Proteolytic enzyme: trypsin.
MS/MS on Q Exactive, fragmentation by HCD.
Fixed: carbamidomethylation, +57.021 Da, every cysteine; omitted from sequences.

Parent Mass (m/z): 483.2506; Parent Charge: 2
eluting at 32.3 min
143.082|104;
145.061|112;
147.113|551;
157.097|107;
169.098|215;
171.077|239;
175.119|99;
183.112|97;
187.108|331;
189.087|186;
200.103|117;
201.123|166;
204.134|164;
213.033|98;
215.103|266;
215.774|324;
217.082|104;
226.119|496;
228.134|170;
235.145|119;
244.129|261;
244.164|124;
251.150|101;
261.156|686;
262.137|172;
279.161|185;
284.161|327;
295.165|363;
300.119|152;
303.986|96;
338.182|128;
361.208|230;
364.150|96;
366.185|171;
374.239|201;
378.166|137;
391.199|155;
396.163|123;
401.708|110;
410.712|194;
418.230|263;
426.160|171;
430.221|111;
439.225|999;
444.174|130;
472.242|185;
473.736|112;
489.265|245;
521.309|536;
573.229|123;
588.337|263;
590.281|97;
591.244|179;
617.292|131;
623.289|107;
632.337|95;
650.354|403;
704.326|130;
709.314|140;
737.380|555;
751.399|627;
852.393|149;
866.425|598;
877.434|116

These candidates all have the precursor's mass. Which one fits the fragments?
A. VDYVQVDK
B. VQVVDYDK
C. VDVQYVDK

Candidate A. Per candidate, the matched b and y ions number 9 for A, 4 for B and 6 for C.

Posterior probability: 0.99
What each peak is:
  147.113 y1
  187.108 a2
  215.103 b2
  244.129 y2-H2O
  262.137 y2
  361.208 y3
  378.166 b3
  391.199 int(YVQ)
  472.242 y4-NH3
  489.265 y4
  588.337 y5
  751.399 y6
  866.425 y7